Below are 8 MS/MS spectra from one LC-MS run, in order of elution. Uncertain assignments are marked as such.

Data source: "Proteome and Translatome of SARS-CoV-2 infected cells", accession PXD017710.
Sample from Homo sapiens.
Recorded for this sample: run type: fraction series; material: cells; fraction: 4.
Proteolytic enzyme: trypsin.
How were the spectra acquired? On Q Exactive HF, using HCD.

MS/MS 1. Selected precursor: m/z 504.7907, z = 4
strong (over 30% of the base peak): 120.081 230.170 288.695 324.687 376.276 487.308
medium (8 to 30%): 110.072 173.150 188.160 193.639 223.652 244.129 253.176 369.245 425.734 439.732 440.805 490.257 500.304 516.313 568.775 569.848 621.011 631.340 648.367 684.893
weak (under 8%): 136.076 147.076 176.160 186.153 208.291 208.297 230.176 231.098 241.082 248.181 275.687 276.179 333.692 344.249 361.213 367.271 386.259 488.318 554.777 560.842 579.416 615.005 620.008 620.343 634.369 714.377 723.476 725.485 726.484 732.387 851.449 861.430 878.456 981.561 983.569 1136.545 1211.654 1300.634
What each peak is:
* 120.08 = F immonium
* 193.64 = b1(2+)
* 230.17 = tag ion
* 231.10 = int(TE)
* 324.69 = b3(2+)
* 367.27 = y2(2+)
* 376.28 = y1
* 439.73 = b5(2+)
* 440.81 = y3(2+)
* 516.31 = b2-17
* 560.84 = y5-18(2+)
* 568.78 = b7(2+)
* 569.85 = y5(2+)
* 631.34 = b3-17
* 634.37 = y6(2+)
* 648.37 = b3
* 684.89 = y7(2+)
* 732.39 = b4-17
* 861.43 = b5-17
* 878.46 = b5
* 1136.55 = b7
Putative peptide: (tmt)-RFDTEEEFK(tmt)K(tmt) [99%]

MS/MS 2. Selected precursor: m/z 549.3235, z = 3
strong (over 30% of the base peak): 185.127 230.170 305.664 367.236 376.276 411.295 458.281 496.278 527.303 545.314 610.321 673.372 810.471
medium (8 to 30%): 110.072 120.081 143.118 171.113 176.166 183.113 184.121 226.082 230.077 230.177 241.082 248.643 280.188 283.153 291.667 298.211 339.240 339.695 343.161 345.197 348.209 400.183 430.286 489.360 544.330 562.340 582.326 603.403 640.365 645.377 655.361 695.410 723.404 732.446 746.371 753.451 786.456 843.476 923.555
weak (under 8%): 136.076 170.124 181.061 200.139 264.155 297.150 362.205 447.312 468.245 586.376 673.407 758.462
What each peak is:
* 230.17 = tag ion
* 345.20 = b1
* 376.28 = y1
* 430.29 = a2
* 458.28 = b2
* 489.36 = y2
* 527.30 = b3-18
* 545.31 = b3
* 586.38 = y3-17
* 603.40 = y3
* 645.38 = a4
* 655.36 = b4-18
* 673.37 = b4
* 732.45 = y4
* 758.46 = a5
* 786.46 = b5
* 843.48 = y5-17
Putative peptide: (tmt)-DLSQLQENLK(tmt) [99%]

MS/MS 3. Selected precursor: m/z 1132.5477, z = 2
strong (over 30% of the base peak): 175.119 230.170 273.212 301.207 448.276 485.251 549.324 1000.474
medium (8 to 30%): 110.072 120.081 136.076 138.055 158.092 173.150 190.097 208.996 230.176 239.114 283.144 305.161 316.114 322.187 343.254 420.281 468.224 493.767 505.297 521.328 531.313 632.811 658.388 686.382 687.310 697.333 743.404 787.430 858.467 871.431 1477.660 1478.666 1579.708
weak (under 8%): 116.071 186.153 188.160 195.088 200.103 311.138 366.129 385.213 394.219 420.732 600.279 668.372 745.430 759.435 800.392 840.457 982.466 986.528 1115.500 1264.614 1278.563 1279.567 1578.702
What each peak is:
* 110.07 = H immonium
* 120.08 = F immonium
* 136.08 = Y immonium
* 158.09 = y1-17
* 175.12 = y1
* 200.10 = int(AQ)
* 230.17 = tag ion
* 239.11 = int(TH)
* 273.21 = a1
* 283.14 = int(YF-28)
* 301.21 = b1
* 305.16 = y2-17
* 311.14 = int(YF)
* 316.11 = int(DEA)
* 322.19 = y2
* 366.13 = int(SDY)
* 420.28 = a2
* 448.28 = b2
* 468.22 = y3-17
* 485.25 = y3
* 521.33 = a3
* 531.31 = b3-18
* 549.32 = b3
* 600.28 = y4
* 632.81 = b9(2+)
* 658.39 = a4
* 668.37 = b4-18
* 686.38 = b4
* 687.31 = y5
* 697.33 = b10(2+)
* 759.44 = a5
* 787.43 = b5
* 800.39 = y6
* 840.46 = b6-18
* 858.47 = b6
* 871.43 = y7
* 982.47 = y8-18
* 986.53 = b7
* 1000.47 = y8
* 1115.50 = y9
* 1264.61 = b9
* 1278.56 = y10
* 1279.57 = y10+i
* 1477.66 = y12
* 1478.67 = y12+i
* 1578.70 = y13
* 1579.71 = y13+i
Putative peptide: (tmt)-AFTHTAQYDEAISDYFR [99%]

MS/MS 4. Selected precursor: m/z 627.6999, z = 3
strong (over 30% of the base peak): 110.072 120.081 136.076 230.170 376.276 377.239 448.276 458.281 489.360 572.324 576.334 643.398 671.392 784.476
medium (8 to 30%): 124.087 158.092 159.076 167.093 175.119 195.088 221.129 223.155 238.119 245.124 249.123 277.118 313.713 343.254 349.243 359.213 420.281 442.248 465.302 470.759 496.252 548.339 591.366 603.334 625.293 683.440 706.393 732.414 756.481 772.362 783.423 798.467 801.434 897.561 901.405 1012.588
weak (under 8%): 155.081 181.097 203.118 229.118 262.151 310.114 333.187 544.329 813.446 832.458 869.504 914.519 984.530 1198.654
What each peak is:
* 110.07 = H immonium
* 167.09 = int(GH-28)
* 195.09 = int(GH)
* 229.12 = int(LD)
* 230.17 = tag ion
* 310.11 = int(DGH)
* 313.71 = y3(2+)
* 343.25 = b1
* 376.28 = y1
* 458.28 = b2
* 489.36 = y2
* 544.33 = a3
* 572.32 = b3
* 643.40 = a4
* 671.39 = b4
* 683.44 = y4
* 756.48 = a5
* 784.48 = b5
* 798.47 = y5
* 869.50 = y6
* 897.56 = b6
* 984.53 = y7
* 1012.59 = b7
* 1198.65 = b9
Putative peptide: (tmt)-LDNVLLDADGHIK(tmt) [99%]
Likely also present: (tmt)-EPFPTIYVDSQK(tmt) (3+), giving y3 591.37, b3 603.33, y4 706.39, b5 801.43, b6 914.52

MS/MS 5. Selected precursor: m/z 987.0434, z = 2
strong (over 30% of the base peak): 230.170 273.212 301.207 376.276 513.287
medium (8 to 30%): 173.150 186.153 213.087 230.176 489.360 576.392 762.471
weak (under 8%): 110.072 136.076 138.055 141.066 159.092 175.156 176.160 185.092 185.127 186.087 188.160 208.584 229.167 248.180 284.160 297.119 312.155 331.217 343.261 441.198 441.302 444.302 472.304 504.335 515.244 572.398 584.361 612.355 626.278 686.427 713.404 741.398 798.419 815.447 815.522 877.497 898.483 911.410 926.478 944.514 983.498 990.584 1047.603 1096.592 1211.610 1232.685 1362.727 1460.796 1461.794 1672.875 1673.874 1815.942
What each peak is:
* 159.09 = W immonium
* 185.09 = int(PD-28)
* 186.09 = int(GQ)
* 213.09 = int(PD)
* 230.17 = tag ion
* 273.21 = a1
* 301.21 = b1
* 312.16 = int(PDV)
* 376.28 = y1
* 441.20 = int(PDVE)
* 489.36 = y2
* 513.29 = b3
* 576.39 = y3
* 584.36 = a4
* 612.36 = b4
* 626.28 = int(PDVEGQ)
* 713.40 = a5
* 741.40 = b5
* 762.47 = y4
* 798.42 = b6
* 877.50 = y5
* 898.48 = a7
* 926.48 = b7
* 983.50 = b8
* 990.58 = y6
* 1047.60 = y7
* 1096.59 = b9
* 1211.61 = b10
* 1232.69 = y9
* 1460.80 = y11
* 1461.79 = y11+i
* 1672.88 = y13
* 1673.87 = y13+i
Putative peptide: (tmt)-APDVEGQGLDWSLK(tmt) [99%]

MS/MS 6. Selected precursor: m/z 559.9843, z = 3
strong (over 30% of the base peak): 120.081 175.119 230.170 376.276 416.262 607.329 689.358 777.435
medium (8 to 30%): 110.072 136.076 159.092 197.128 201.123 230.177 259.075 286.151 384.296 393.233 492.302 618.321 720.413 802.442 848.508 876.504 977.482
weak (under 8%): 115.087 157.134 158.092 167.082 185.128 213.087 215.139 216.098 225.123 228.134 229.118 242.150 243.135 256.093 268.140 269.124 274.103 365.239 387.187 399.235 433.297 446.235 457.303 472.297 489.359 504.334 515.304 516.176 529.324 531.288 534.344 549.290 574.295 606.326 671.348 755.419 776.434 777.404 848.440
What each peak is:
* 136.08 = Y immonium
* 157.13 = int(LA-28)
* 158.09 = y1-17
* 175.12 = y1
* 185.13 = int(LA)
* 201.12 = int(DI-28)
* 229.12 = int(DI)
* 230.17 = tag ion
* 242.15 = int(LQ)
* 256.09 = int(ASD-18)
* 274.10 = int(ASD)
* 286.15 = y2-17
* 365.24 = a1
* 387.19 = int(LASD)
* 393.23 = b1
* 399.24 = y3-17
* 416.26 = y3
* 492.30 = b2
* 531.29 = y4
* 607.33 = b3
* 618.32 = y5
* 671.35 = y6-18
* 689.36 = y6
* 720.41 = b4
* 777.44 = b5
* 802.44 = y7
* 848.51 = a6
* 876.50 = b6
Putative peptide: (tmt)-YVDIGVLASDLQR [99%]

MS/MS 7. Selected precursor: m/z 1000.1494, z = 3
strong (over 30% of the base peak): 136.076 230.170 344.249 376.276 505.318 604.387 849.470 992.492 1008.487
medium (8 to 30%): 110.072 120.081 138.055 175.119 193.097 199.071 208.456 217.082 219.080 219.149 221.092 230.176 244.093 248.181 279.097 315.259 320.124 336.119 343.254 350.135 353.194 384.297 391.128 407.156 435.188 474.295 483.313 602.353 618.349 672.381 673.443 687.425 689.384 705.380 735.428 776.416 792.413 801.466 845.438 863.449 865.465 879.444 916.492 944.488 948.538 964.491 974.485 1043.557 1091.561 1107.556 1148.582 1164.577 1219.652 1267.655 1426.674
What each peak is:
* 120.08 = F immonium
* 136.08 = Y immonium
* 193.10 = int(GY-28)
* 199.07 = int(SE-18)
* 217.08 = int(SE)
* 219.08 = int(AM(ox))
* 221.09 = int(GY)
* 230.17 = tag ion
* 244.09 = int(AGD)
* 279.10 = int(YD)
* 315.26 = a1
* 320.12 = int(GDF)
* 336.12 = int(GYD)
* 343.25 = b1
* 350.14 = int(YDA)
* 376.28 = y1
* 391.13 = int(M(ox)AGD)
* 407.16 = int(GYDA)
* 435.19 = int(VGYD)
* 505.32 = y2
* 604.39 = y3
* 618.35 = b3
* 705.38 = b4
* 735.43 = y4
* 792.41 = b5
* 849.47 = y5
* 879.44 = b6
* 944.49 = b7-64
* 948.54 = y6
* 1008.49 = b7
* 1043.56 = b8-64
* 1107.56 = b8
* 1164.58 = b9
* 1267.66 = y9
Putative peptide: (tmt)-IM(ox)QSSSEVGYDAM(ox)AGDFVNMVEK(tmt) [65%]; or (tmt)-IMQSSSEVGYDAM(ox)AGDFVNM(ox)VEK(tmt) [30%]
Positional isomers that this scan does not fully resolve.

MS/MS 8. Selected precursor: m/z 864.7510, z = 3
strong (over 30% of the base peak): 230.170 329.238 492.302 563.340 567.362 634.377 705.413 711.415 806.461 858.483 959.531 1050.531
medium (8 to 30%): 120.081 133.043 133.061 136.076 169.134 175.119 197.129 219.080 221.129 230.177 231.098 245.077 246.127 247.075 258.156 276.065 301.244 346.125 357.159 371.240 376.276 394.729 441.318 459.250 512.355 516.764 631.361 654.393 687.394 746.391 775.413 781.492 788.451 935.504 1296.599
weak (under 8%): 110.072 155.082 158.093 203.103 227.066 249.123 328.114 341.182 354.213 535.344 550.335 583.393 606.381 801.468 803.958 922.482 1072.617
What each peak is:
* 120.08 = F immonium
* 133.04 = C(cam) immonium
* 136.08 = Y immonium
* 158.09 = y1-17
* 169.13 = int(PV-28)
* 175.12 = y1
* 197.13 = int(PV)
* 203.10 = int(TE-28)
* 219.08 = int(DM-28)
* 221.13 = int(TF-28)
* 227.07 = int(ED-18)
* 230.17 = tag ion
* 231.10 = int(TE)
* 245.08 = int(ED)
* 247.08 = int(DM)
* 249.12 = int(TF)
* 258.16 = y2-64
* 276.07 = int(DC(cam))
* 301.24 = a1
* 328.11 = int(TED-18)
* 329.24 = b1
* 341.18 = int(GSPV)
* 346.13 = int(TED)
* 371.24 = y3-64
* 492.30 = b2
* 535.34 = a3
* 563.34 = b3
* 567.36 = y5-64
* 606.38 = a4
* 631.36 = y5
* 634.38 = b4
* 654.39 = y6-64
* 705.41 = b5
* 711.42 = y7-64
* 775.41 = y7
* 788.45 = b6-18
* 806.46 = b6
* 858.48 = y8-64
* 922.48 = y8
* 935.50 = b7
* 959.53 = y9-64
* 1050.53 = b8
* 1072.62 = y10-64
* 1296.60 = b10
Putative peptide: (tmt)-VYAAATEDMDC(cam)LTFGSPVLM(ox)R [99%]